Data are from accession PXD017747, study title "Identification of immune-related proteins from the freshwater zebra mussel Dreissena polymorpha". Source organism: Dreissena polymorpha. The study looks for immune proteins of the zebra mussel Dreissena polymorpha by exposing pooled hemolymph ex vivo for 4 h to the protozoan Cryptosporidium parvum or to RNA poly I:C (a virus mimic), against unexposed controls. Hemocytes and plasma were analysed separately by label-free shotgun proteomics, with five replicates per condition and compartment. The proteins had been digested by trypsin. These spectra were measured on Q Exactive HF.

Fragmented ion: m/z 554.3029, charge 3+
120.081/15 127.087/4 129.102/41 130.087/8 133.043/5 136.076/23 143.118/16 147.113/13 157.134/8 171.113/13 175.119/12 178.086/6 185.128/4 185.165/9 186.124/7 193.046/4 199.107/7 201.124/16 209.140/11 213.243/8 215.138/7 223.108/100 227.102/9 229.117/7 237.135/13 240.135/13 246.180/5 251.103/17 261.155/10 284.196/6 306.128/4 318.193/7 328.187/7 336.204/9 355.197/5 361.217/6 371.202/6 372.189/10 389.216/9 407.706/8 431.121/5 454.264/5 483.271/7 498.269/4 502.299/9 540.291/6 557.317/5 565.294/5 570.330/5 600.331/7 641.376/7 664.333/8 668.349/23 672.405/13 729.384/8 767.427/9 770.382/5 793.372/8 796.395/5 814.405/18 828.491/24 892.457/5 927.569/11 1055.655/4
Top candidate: SYEPEKVGVGLIQGGK (prob. 99%)
PTMs: none
Chemical formula: C74H121N19O24
Explained intensity: 49%
Backbone bonds with an ion: 11 of 15
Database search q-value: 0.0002
Species: Dreissena polymorpha
Measured neutral mass: 1659.887 Da
Assignments: 129.102 = y1-18 | 130.087 = y1-17 | 136.076 = immonium Y | 147.113 = y1 | 186.124 = y2-18 | 223.108 = a2 | 251.103 = b2 | 261.155 = y3 | 284.196 = int. GLI | 328.187 = y7-17^2 | 355.197 = int. PEK | 371.202 = y4-18 | 372.189 = y4-17 | 389.216 = y4 | 454.264 = int. PEKV | 502.299 = y5 | 641.376 = y13^2 | 672.405 = y7 | 729.384 = b14^2 | 828.491 = y9 | 927.569 = y10 | 1055.655 = y11
Another precursor seems to contribute: HVVFGQVVEGM(ox)DVVK/3 at m/z 553.62, with 237.135 = b2 | 246.180 = y2 | 336.204 = b3 | 483.271 = b4 | 540.291 = b5 | 664.333 = y6 | 668.349 = b6 | 793.372 = y7